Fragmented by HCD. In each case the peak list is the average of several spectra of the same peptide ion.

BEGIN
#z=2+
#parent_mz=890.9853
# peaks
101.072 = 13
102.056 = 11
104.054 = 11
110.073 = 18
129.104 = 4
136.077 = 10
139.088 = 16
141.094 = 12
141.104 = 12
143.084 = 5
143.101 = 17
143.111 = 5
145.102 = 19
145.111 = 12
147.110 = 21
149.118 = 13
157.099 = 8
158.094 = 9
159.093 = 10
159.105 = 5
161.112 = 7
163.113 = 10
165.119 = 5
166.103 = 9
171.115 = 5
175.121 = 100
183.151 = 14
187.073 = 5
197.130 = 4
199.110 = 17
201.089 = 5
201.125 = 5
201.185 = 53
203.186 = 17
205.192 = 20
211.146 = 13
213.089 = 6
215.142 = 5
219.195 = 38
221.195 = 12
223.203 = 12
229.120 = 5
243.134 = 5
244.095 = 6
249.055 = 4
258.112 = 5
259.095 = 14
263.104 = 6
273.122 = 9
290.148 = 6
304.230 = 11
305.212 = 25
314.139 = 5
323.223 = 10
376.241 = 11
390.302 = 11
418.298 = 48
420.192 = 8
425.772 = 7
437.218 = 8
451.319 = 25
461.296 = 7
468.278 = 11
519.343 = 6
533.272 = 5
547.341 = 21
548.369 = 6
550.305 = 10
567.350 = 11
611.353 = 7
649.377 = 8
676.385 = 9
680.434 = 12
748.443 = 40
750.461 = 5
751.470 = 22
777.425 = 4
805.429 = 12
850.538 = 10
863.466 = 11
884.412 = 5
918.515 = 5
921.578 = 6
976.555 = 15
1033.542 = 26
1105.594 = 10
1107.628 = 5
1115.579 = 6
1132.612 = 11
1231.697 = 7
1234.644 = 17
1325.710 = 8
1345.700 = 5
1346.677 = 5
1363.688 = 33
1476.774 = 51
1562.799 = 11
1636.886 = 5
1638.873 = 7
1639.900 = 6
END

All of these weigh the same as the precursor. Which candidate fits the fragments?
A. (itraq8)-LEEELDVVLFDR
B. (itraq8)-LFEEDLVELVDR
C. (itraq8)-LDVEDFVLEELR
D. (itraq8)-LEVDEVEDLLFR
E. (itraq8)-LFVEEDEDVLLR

A, i.e. (itraq8)-LEEELDVVLFDR. Matches (b and y ions) = 19 for A, 4 for B, 3 for C, 7 for D and 3 for E.

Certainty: almost certain, 99%
Peak identities: 102.06 [immonium E] | 158.09 [y1-NH3] | 175.12 [y1] | 273.12 [y2-NH3] | 290.15 [y2] | 305.21 [cleaved tag] | 390.30 [a1] | 418.30 [b1] | 420.19 [y3-NH3] | 437.22 [y3] | 519.34 [a2] | 533.27 [y4-NH3] | 547.34 [b2] | 550.31 [y4] | 649.38 [y5] | 676.39 [b3] | 748.44 [y6] | 777.43 [a4] | 805.43 [b4] | 863.47 [y7] | 918.52 [b5] | 976.56 [y8] | 1033.54 [b6] | 1105.59 [y9] | 1132.61 [b7] | 1231.70 [b8] | 1234.64 [y10] | 1346.68 [y11-NH3] | 1363.69 [y11]